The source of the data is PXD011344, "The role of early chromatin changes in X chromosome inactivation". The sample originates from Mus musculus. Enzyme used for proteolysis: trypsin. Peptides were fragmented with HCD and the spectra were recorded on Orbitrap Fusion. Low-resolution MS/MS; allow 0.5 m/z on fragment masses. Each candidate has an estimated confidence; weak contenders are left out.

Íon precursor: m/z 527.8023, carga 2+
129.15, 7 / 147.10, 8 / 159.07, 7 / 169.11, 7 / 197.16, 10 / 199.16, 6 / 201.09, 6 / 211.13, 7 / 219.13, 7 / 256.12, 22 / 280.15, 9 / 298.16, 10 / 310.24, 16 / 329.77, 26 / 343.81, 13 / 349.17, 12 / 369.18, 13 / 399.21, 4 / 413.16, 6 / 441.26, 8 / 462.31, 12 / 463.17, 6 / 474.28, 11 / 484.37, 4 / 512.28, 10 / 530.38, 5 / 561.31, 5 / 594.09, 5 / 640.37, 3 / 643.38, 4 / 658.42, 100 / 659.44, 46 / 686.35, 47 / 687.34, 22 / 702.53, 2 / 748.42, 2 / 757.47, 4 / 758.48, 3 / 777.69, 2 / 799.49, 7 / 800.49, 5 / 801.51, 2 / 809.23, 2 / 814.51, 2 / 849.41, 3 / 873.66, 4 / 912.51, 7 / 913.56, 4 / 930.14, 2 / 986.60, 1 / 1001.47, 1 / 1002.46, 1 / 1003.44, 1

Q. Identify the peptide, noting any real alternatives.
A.
1) (-17.03)-QSVVPVIMAK	confident, 99%

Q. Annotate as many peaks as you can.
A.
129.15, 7 y1-H2O / 147.10, 8 y1 / 159.07, 7 unknown / 169.11, 7 unknown / 197.16, 10 unknown / 199.16, 6 b2 / 201.09, 6 y2-NH3 / 211.13, 7 unknown / 219.13, 7 unknown / 256.12, 22 unknown / 280.15, 9 b3-H2O / 298.16, 10 b3 / 310.24, 16 unknown / 329.77, 26 y6++ / 343.81, 13 unknown / 349.17, 12 y3 / 369.18, 13 a4 / 399.21, 4 unknown / 413.16, 6 unknown / 441.26, 8 unknown / 462.31, 12 y4 / 463.17, 6 unknown / 474.28, 11 unknown / 484.37, 4 unknown / 512.28, 10 unknown / 530.38, 5 unknown / 561.31, 5 y5 / 594.09, 5 unknown / 640.37, 3 y6-H2O / 643.38, 4 unknown / 658.42, 100 y6 / 659.44, 46 y6 iso1 / 686.35, 47 unknown / 687.34, 22 unknown / 702.53, 2 unknown / 748.42, 2 unknown / 757.47, 4 y7 / 758.48, 3 unknown / 777.69, 2 unknown / 799.49, 7 unknown / 800.49, 5 unknown / 801.51, 2 unknown / 809.23, 2 unknown / 814.51, 2 unknown / 849.41, 3 unknown / 873.66, 4 unknown / 912.51, 7 unknown / 913.56, 4 unknown / 930.14, 2 unknown / 986.60, 1 unknown / 1001.47, 1 unknown / 1002.46, 1 unknown / 1003.44, 1 unknown

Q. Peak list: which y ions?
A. y1, y3, y4, y5, y6 and y7.

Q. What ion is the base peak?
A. m/z 658.42 corresponds to y6, i.e. the last 6 residues (PVIMAK), charge 1+.